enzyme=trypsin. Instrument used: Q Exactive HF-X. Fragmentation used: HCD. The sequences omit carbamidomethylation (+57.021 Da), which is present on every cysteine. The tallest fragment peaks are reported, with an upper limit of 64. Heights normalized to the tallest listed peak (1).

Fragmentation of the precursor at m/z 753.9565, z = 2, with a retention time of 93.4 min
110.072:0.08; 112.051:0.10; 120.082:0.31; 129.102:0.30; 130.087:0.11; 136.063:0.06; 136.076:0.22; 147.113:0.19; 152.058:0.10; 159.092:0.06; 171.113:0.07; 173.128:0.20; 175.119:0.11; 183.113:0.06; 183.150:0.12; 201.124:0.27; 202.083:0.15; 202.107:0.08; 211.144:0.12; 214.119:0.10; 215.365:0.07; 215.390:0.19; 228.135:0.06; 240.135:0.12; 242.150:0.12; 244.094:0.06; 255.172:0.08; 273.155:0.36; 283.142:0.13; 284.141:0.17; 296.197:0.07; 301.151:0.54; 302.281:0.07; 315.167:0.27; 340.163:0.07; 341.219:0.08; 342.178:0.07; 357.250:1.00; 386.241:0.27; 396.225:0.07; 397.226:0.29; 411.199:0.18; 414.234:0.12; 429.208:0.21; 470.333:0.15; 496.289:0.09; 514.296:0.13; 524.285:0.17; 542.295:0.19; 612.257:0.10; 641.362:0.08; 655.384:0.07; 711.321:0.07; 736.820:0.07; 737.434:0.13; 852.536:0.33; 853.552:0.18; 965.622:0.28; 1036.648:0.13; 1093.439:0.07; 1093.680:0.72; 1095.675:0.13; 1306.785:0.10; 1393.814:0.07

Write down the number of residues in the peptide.
Number of residues: 15.

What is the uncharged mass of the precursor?
The expression (m/z − 1.00728) × 2 evaluates to 1505.898 Da.

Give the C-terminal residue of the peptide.
K, lysine.

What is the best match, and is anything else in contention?
ISGGVGALVPWLPIK
Confidence in the match: 99%

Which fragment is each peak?
  357.25 y3
  1093.68 y10
  301.15 int(SGGV)
  852.54 y7
  129.10 y1-H2O
  397.23 int(PWL)
  965.62 y8
  201.12 b2
  386.24 a5
  315.17 b4
  173.13 a2
  542.30 b7
  147.11 y1
  284.14 int(PW)
  524.29 b7-H2O
  470.33 y4
  202.08 int(SGG)
  1036.65 y9
  514.30 a7
  183.15 int(LP-CO)
  414.23 b5
  211.14 int(LP)
  240.14 b3-H2O
  242.15 int(GAL)
  130.09 y1-NH3
  214.12 int(GGV)
  1306.79 y13
  496.29 int(LVPW)
  341.22 int(VGAL)
  1393.81 y14
  655.38 b8
  396.23 b5-H2O
  228.14 int(VGA)
  159.09 W immonium
  183.11 b2-H2O

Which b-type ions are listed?
b2, b4, b5, b7 and b8.